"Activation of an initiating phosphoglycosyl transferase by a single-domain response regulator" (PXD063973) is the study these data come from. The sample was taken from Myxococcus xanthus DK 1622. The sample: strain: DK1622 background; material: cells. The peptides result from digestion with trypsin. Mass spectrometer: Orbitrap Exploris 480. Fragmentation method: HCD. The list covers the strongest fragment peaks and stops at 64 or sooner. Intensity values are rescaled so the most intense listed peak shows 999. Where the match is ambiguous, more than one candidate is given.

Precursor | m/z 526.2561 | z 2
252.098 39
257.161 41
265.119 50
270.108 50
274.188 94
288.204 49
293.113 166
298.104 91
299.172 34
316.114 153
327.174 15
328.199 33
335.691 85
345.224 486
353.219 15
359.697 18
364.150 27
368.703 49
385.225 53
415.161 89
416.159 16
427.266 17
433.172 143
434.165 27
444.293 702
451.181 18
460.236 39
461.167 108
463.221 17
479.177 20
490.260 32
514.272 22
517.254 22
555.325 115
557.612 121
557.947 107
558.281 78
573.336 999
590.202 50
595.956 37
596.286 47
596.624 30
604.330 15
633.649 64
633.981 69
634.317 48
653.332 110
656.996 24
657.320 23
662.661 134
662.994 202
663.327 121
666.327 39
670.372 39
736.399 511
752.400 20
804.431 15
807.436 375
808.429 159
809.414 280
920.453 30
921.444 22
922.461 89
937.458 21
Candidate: EDAYEVAVR
Confidence in the match: confident
PTMs: none
Monoisotopic mass: 1050.4982 Da
Precursor mass error: -0.5 ppm
Matched intensity: 62%
Bonds covered: 7 of 8
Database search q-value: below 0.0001
Protein match: Myo-inositol-1-phosphate synthase (MXAN_0452, Q1DF51)
Organism: Myxococcus xanthus
Matched peaks:
y2+ 274.19
y3+ 345.22
y4+ 444.29
y5+ 573.34
y6+ 736.40
y6++ 368.70
y7+ 807.44
y8+ 922.46
b3+ 316.11
b4+ 479.18
y2-NH3+ 257.16
y3-NH3+ 328.20
y4-NH3+ 427.27
y5-H2O+ 555.33
y6-H2O++ 359.70
b3-H2O+ 298.10
b4-H2O+ 461.17
a4+ 451.18
p-H2O++ 517.25
int YE-CO 265.12
int YE 293.11
int AYE 364.15
int AYEV 463.22